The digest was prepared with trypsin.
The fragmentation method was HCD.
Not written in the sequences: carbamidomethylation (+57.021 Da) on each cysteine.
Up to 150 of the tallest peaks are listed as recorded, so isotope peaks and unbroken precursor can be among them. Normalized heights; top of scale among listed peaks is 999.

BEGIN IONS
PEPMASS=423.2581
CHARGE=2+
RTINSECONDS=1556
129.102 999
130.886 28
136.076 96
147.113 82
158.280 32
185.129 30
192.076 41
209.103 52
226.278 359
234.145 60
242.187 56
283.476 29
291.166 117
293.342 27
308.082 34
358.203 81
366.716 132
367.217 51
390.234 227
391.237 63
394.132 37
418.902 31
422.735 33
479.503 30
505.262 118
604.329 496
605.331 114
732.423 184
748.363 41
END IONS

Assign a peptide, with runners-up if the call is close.
LKVDVGSK (prob. 99%)

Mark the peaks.
y1 at 147.113 | y2 at 234.145 | y3 at 291.166 | y4 at 390.234 | y5 at 505.262 | y6 at 604.329 | y7 at 732.423 | y7^2+ at 366.716 | b2 at 242.187 | y1-H2O at 129.102 | y7-NH3^2+ at 358.203 | y7^2+ M+1 at 367.217 | y4 M+1 at 391.237 | y6 M+1 at 605.331

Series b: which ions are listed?
b2.